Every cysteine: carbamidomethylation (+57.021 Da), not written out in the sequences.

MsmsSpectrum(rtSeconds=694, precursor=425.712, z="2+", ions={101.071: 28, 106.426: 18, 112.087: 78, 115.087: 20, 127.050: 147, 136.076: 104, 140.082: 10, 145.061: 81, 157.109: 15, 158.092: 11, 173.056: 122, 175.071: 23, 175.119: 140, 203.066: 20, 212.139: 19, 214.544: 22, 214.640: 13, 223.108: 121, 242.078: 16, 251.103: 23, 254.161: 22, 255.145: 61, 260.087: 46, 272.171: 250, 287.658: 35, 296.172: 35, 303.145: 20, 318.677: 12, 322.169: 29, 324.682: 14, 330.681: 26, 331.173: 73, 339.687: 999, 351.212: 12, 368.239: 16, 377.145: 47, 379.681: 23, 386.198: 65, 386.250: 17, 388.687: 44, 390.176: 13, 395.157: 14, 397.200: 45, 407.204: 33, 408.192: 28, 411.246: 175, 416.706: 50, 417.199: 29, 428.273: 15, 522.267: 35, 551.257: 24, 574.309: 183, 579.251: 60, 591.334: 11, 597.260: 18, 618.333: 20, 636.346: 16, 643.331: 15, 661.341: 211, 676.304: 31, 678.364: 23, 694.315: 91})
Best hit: GDSYRPR
P(correct): 0.99
Lower-ranked matches: none
PTMs: none
Molecular formula: C35H55N13O12
Theoretical neutral mass: 849.4093 Da
Explained intensity: 81%
Protein match: Uncharacterized protein (XELAEV_18005801mg, A0A974DXY8)
Position in protein: 64-70
Measured neutral mass: 849.409 Da
Annotation: {"y(5)²⁺": 339.687, "y(2)": 272.171, "y(5)-NH3": 661.341, "y(4)-NH3": 574.309, "y(3)-NH3": 411.246, "y(1)": 175.119, "b(2)": 173.056, "internal SY-CO": 223.108, "immonium Y": 136.076, "a(2)": 145.061, "immonium R-NH3": 112.087, "y(5)-NH3²⁺": 331.173, "y(2)-NH3": 255.145, "b(5)": 579.251, "precursor-H2O²⁺": 416.706, "b(3)": 260.087, "y(6)²⁺": 397.200, "y(6)-NH3²⁺": 388.687, "y(4)²⁺": 296.172, "y(4)-NH3²⁺": 287.658, "internal SYR": 407.204, "b(6)": 676.304, "precursor-NH3²⁺": 417.199, "y(5)-H2O²⁺": 330.681, "a(5)": 551.257, "internal DS-CO": 175.071, "internal SY": 251.103, "y(5)": 678.364, "y(2)-H2O": 254.161, "internal DS": 203.066, "b(3)-H2O": 242.078, "y(1)-H2O": 157.109, "y(3)": 428.273, "y(4)": 591.334, "y(1)-NH3": 158.092}

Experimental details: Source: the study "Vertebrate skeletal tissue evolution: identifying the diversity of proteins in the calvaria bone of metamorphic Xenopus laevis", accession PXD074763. In terms of species, the sample is from Xenopus laevis. Recorded for this sample: material: calvaria bone (frontoparietal); time: stage NF60 (metamorphic tadpole). Enzyme: trypsin. Spectra from Q Exactive HF-X, fragmentation method HCD.